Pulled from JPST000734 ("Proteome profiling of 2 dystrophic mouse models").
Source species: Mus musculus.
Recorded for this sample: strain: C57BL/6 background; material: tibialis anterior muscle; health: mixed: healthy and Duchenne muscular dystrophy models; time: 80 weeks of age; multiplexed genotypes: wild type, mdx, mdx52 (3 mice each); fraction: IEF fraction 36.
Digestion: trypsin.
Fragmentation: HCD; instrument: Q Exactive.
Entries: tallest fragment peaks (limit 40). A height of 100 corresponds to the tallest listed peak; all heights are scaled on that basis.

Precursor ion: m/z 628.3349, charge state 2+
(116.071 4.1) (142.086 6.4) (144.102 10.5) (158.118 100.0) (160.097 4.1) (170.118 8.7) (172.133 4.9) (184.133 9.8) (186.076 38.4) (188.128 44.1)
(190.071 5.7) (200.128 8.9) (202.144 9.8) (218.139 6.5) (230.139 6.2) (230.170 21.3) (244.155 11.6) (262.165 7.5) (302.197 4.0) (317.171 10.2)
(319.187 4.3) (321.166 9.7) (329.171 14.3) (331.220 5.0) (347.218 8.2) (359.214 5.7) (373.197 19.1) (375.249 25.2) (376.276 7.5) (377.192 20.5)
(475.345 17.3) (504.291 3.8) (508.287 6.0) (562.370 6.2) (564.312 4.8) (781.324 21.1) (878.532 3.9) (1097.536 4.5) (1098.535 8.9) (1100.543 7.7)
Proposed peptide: [TMT6plex]-EM[Dioxidation]SGDVK[TMT6plex]
Conf.: 40%
Competing matches: other, probability 60%
Neutral mass: 1254.655 Da
Fragment assignments: 376.276 -> y1; 475.345 -> y2; 359.214 -> b1; 781.324 -> b5; 331.220 -> a1; 230.170 -> whole tag